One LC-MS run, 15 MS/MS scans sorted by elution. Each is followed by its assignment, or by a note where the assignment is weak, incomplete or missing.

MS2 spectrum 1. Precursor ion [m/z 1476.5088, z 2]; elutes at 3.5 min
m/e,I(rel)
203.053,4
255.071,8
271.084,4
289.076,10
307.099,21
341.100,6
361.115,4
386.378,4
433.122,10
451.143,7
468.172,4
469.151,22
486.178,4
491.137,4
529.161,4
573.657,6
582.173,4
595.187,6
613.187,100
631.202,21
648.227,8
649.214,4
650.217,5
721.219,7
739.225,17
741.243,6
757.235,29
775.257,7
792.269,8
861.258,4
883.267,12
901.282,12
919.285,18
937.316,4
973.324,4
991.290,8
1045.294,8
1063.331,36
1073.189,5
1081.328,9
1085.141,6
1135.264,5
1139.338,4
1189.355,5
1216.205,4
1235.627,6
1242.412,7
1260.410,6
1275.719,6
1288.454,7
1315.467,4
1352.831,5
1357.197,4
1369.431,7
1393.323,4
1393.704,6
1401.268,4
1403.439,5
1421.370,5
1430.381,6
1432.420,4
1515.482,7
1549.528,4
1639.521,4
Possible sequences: none found
Precursor neutral mass: 2951.003 Da

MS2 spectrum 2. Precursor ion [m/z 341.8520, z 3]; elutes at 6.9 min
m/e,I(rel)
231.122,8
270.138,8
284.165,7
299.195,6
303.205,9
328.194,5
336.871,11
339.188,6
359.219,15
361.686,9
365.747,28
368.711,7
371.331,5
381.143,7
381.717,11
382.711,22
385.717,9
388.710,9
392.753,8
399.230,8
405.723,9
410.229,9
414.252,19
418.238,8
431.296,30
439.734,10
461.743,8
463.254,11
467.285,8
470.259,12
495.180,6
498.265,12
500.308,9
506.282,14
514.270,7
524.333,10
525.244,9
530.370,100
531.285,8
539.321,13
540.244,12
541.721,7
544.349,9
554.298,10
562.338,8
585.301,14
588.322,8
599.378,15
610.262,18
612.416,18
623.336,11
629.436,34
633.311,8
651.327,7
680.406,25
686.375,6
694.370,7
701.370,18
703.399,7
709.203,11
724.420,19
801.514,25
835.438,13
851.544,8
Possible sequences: no peptide assigned
Precursor neutral mass: 1022.534 Da

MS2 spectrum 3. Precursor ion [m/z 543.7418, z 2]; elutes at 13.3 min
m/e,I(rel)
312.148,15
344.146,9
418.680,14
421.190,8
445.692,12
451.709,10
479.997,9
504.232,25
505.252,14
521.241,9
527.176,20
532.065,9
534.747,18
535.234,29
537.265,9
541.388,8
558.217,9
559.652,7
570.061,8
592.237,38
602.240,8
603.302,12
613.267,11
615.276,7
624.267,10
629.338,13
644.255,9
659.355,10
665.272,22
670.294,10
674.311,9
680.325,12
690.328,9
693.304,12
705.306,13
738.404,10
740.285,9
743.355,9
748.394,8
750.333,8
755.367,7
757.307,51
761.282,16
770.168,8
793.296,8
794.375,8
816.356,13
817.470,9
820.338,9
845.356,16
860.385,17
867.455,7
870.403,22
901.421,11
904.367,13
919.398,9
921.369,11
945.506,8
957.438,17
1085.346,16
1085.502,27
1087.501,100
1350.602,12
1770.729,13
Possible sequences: no confident match
Precursor neutral mass: 1085.469 Da

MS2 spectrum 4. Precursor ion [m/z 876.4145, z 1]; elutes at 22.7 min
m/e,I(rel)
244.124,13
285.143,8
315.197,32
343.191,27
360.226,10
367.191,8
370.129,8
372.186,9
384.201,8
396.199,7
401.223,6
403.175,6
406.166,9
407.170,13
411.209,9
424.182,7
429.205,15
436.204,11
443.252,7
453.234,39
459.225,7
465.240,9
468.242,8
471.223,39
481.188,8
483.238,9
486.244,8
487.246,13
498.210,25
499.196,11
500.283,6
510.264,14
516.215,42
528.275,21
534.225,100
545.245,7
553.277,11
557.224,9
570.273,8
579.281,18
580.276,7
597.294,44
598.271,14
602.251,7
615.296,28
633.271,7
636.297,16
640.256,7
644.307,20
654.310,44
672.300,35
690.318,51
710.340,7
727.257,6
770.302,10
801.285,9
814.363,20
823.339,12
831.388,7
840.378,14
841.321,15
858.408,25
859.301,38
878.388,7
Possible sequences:
  SVGVQGSGW: 0.95
Monoisotopic mass: 875.4137 Da; Matched intensity: 52%; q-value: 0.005; Source protein: Superoxide dismutase [Mn], mitochondrial (SOD2, P04179); Precursor neutral mass: 875.407 Da; Order not fixed by the main ion series: S1-V2, G8-W9
Peak labels: b3 = 244.124, a4 = 315.197, b4 = 343.191, int VQGS = 372.186, y4 = 406.166, b5-H2O = 453.234, a6 = 500.283, b6-H2O = 510.264, y5-H2O = 516.215, b6 = 528.275, y5 = 534.225, b7-H2O = 597.294, b7-NH3 = 598.271, b7 = 615.296, y6 = 633.271, b8-H2O = 654.310, y7-H2O = 672.300, y7 = 690.318, p-H2O = 858.408

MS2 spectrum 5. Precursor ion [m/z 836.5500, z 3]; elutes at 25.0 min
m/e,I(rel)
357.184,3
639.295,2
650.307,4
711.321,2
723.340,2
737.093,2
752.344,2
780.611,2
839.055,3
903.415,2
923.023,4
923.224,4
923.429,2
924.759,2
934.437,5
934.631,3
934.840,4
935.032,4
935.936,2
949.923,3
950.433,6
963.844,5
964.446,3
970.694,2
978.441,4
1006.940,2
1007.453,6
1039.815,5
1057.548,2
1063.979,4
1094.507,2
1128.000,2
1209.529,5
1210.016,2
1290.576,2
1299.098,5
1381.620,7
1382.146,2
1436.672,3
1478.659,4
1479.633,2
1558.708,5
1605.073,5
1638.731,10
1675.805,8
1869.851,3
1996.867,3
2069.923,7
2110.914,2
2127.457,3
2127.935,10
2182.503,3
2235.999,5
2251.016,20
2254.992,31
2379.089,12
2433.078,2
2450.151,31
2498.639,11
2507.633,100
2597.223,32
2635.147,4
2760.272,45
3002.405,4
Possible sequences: none found
Precursor neutral mass: 2506.628 Da

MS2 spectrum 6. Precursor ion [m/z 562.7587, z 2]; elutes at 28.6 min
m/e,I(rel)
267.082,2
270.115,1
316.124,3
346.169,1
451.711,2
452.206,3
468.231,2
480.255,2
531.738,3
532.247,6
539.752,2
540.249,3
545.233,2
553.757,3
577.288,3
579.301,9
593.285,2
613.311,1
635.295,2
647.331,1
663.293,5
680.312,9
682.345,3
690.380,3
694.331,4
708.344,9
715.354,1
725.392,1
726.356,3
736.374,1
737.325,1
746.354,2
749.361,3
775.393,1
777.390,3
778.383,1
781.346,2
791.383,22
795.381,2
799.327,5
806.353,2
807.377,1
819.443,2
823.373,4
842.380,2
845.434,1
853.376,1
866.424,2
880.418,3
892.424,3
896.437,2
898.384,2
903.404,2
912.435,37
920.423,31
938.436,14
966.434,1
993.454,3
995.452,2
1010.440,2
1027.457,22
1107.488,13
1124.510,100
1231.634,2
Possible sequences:
  PDYRMKEW: 0.99
Monoisotopic mass: 1123.5121 Da; Matched intensity: 66%; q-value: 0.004; Source protein: NADH dehydrogenase [ubiquinone] 1 beta subcomplex subunit 11, mitochondrial (NDUFB11, Q9NX14); Precursor neutral mass: 1123.503 Da; Order not fixed by the main ion series: none
Peak labels: y2-H2O = 316.124, b7-H2O(2+) = 451.711, b7-NH3(2+) = 452.206, b4 = 532.247, p-H2O(2+) = 553.757, int YRMK = 579.301, a5 = 635.295, b5 = 663.293, y5 = 749.361, b6 = 791.383, a7 = 892.424, b7-NH3 = 903.404, y6 = 912.435, b7 = 920.423, y7-NH3 = 1010.440, y7 = 1027.457, p = 1124.510

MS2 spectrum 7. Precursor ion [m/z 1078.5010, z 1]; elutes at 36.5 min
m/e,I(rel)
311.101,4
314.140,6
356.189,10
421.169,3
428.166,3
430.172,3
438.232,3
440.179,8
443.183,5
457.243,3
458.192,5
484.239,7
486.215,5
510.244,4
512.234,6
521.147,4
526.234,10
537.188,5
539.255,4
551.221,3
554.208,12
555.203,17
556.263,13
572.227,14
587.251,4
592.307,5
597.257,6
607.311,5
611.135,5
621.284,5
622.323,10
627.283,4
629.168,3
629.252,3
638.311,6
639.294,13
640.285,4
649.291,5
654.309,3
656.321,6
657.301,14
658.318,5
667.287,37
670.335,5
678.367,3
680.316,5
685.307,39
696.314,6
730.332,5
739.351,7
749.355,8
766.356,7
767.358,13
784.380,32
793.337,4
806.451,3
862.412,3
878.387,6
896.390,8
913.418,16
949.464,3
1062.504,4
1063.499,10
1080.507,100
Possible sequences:
  EEAQNLVEF: 0.98
Monoisotopic mass: 1077.4979 Da; Matched intensity: 41%; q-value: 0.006; Source protein: Splicing factor 3A subunit 3 (SF3A3, Q12874); Precursor neutral mass: 1077.494 Da; Order not fixed by the main ion series: E2-A3
Peak labels: int AQN = 314.140, int QNL = 356.189, b4-H2O = 440.179, int EAQN = 443.183, b4 = 458.192, b5-H2O = 554.208, b5-NH3 = 555.203, b5 = 572.227, b6-H2O = 667.287, b6 = 685.307, y6 = 749.355, b7-H2O = 766.356, b7-NH3 = 767.358, b7 = 784.380, b8-NH3 = 896.390, b8 = 913.418, y8 = 949.464

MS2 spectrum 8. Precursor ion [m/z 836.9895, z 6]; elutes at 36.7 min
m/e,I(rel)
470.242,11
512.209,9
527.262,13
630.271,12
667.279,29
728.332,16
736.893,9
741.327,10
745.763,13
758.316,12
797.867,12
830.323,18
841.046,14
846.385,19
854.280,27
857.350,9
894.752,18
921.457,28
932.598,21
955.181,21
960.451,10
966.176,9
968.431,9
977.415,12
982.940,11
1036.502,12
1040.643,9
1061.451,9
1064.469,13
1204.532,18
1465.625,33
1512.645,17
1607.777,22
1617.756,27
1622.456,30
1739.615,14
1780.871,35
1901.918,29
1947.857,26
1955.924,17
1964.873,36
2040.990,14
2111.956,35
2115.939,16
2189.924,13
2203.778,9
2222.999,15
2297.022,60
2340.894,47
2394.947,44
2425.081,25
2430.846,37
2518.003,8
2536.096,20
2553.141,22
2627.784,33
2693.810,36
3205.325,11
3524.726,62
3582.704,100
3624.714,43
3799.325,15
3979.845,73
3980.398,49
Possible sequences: unidentified
Precursor neutral mass: 5015.893 Da

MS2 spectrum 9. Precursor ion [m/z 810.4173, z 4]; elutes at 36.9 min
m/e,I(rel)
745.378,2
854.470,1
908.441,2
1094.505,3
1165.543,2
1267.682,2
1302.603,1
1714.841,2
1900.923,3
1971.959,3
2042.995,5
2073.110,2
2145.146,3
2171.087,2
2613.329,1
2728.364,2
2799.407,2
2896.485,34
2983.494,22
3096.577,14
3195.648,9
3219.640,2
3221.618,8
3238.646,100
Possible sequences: unidentified
Precursor neutral mass: 3237.640 Da

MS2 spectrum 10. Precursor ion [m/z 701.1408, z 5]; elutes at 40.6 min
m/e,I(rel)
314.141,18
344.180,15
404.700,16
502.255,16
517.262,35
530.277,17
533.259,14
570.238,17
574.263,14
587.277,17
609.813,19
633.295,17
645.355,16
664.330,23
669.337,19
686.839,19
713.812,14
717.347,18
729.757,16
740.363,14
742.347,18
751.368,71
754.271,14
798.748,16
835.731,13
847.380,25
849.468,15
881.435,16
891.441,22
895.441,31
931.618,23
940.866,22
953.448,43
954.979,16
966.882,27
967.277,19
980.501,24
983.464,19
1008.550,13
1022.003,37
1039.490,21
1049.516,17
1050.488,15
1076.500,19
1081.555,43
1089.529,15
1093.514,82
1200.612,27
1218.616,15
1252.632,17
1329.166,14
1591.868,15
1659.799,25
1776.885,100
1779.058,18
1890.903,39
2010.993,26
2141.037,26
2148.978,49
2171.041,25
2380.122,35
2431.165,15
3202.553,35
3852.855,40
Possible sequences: no confident match
Precursor neutral mass: 3500.668 Da

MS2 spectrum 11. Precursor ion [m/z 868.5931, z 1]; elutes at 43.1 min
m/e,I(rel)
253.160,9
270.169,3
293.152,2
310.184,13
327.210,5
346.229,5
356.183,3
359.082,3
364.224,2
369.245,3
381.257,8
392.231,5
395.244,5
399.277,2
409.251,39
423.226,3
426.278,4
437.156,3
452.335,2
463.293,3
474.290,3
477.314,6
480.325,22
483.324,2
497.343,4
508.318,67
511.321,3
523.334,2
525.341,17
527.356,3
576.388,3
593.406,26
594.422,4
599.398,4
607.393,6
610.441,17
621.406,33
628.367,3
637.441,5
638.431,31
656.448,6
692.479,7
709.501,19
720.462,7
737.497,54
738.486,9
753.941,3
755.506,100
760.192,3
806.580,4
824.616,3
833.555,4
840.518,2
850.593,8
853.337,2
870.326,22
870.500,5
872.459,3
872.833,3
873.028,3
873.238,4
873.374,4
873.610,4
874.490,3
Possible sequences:
  IRGVVIVL: 0.95
Monoisotopic mass: 867.5906 Da; Matched intensity: 61%; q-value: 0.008; Source protein: Dihydropyrimidine dehydrogenase [NADP(+)] (DPYD, Q12882); Precursor neutral mass: 867.586 Da; Order not fixed by the main ion series: R2-G3
Peak labels: b3 = 327.210, int GVVI = 369.245, b4-NH3 = 409.251, b4 = 426.278, a5 = 497.343, b5-NH3 = 508.318, b5 = 525.341, a6 = 610.441, b6-NH3 = 621.406, b6 = 638.431, a7 = 709.501, b7-NH3 = 720.462, b7 = 737.497, y7-NH3 = 738.486, y7 = 755.506

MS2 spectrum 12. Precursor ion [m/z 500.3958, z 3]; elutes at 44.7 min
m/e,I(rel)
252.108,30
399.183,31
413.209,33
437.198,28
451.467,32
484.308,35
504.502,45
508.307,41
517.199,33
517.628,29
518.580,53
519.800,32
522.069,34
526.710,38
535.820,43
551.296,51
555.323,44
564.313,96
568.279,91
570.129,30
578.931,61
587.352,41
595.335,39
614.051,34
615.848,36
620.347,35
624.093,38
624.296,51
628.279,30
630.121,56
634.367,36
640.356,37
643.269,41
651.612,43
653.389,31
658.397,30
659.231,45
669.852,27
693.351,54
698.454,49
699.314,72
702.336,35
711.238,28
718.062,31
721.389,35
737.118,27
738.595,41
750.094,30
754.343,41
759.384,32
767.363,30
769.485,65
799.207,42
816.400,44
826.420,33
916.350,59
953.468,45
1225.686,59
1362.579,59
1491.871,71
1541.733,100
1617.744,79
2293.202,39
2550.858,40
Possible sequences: no reliable match
Precursor neutral mass: 1498.166 Da

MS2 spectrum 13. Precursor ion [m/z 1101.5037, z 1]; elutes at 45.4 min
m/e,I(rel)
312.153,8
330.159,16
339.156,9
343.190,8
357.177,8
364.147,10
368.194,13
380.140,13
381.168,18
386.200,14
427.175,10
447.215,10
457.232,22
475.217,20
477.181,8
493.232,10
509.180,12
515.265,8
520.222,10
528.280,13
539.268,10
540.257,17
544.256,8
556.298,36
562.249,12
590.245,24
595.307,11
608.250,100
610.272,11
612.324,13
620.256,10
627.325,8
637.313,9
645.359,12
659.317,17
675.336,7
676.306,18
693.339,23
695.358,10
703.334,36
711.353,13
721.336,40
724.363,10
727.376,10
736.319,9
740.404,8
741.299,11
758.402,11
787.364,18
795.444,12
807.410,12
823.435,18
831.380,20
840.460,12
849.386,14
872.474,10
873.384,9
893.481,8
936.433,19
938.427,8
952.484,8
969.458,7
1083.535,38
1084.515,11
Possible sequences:
  DLTYDIQSF: 0.98
Monoisotopic mass: 1100.5026 Da; Matched intensity: 44%; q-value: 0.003; Precursor neutral mass: 1100.496 Da; Order not fixed by the main ion series: D1-L2
Peak labels: b3 = 330.159, int DIQ = 357.177, int TYD = 380.140, y3 = 381.168, b4-H2O = 475.217, b4 = 493.232, b5-H2O = 590.245, b5 = 608.250, a6 = 693.339, b6-H2O = 703.334, b6 = 721.336, b7-H2O = 831.380, b7 = 849.386, y7 = 873.384, b8 = 936.433, y8-NH3 = 969.458, p-H2O = 1083.535, p-NH3 = 1084.515
Likely co-fragmented peptide: TQINVGNLEL [z=1] - b3 = 343.190, b4 = 457.232, b5 = 556.298, y7 = 758.402

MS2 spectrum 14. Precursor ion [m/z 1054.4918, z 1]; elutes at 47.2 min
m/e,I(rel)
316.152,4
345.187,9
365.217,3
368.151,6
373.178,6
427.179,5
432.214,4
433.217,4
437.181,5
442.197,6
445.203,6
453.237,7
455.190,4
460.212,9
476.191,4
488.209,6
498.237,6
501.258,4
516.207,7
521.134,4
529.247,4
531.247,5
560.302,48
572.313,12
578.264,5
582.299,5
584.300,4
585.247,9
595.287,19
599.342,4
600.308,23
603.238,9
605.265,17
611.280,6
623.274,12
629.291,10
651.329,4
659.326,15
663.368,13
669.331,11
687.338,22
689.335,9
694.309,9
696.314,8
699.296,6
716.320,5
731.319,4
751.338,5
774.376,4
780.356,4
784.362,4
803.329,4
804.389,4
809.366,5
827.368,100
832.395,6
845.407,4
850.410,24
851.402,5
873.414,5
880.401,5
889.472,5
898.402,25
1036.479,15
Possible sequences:
  GVAPAGFSYW: 0.95
Monoisotopic mass: 1053.4920 Da; Matched intensity: 49%; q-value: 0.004; Source protein: Protein FEV (FEV, Q99581); Precursor neutral mass: 1053.485 Da; Order not fixed by the main ion series: G1-V2, P4-G6
Peak labels: y2 = 368.151, int PAGF = 373.178, y3-H2O = 437.181, b6 = 453.237, y3 = 455.190, int PAGFS = 460.212, a7 = 572.313, b7-H2O = 582.299, b7 = 600.308, int PAGFSY = 623.274, b8-H2O = 669.331, b8 = 687.338, y7-H2O = 809.366, y7 = 827.368, b9-H2O = 832.395, b9 = 850.410, b9+i = 851.402, y8-H2O = 880.401, y8 = 898.402, p-H2O = 1036.479

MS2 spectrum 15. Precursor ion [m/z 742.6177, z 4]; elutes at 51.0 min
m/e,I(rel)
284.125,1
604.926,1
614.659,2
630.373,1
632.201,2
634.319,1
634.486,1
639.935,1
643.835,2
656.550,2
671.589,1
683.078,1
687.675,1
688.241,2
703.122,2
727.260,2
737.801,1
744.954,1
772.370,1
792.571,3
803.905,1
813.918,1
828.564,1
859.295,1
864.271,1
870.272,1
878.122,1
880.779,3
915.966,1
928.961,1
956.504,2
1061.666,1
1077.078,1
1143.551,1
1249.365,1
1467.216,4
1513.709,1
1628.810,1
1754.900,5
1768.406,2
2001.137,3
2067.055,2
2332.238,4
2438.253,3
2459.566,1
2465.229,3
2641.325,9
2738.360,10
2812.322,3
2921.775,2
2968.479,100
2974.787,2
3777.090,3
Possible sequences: no confident match
Precursor neutral mass: 2966.442 Da

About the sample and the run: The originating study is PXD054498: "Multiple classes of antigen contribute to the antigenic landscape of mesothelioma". Organism: Homo sapiens. Conditions of this sample: material: pleural effusion cells; clinical group: epithelioid malignant pleural mesothelioma; extract: HLA class I peptides (W6/32 immunoprecipitation). No protease was used to prepare these peptides. Measurements were performed with Bruker Daltonics timsTOF series as the instrument.